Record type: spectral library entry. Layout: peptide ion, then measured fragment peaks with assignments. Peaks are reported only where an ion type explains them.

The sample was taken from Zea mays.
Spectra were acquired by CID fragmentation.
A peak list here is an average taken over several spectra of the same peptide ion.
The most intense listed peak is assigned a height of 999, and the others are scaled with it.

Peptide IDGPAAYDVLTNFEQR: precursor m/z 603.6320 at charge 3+
[432.215,113] [y3], [518.215,92] [int. PAAYD]
[525.256,291] [b6], [579.276,342] [y4]
[693.324,509] [y5], [794.365,999] [y6]
[803.340,189] [b8], [889.448,63] [y7-18]
[890.433,60] [y7-17], [902.414,475] [b9]
[907.446,218] [y7], [1121.550,72] [y9]
Estimated probability: 99%

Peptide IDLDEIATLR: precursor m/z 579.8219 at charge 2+
[270.190,102] [y2-18], [288.197,95] [y2]
[389.247,327] [y3], [457.223,116] [b4]
[460.280,693] [y4], [556.336,148] [y5-17]
[573.362,574] [y5], [586.267,187] [b5]
[702.403,726] [y6], [817.427,999] [y7]
[930.513,999] [y8], [1045.538,419] [y9]
[1046.546,456] [y9 iso1]
Estimated probability: 99%

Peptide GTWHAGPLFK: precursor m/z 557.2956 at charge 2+
[294.176,250] [y2], [385.213,273] [y7^2]
[454.212,197] [a4], [469.741,126] [y8-17^2]
[478.252,250] [y8^2], [482.206,263] [b4]
[504.309,155] [y4], [525.247,119] [a5]
[528.776,108] [y9^2], [548.281,282] [prec-18^2]
[553.242,332] [b5], [561.331,542] [y5]
[610.264,347] [b6], [632.366,999] [y6]
[707.314,119] [b7], [769.424,864] [y7]
[792.402,281] [a8], [820.397,668] [b8]
[939.469,163] [a9], [955.501,177] [y8]
[967.465,214] [b9]
Estimated probability: 99%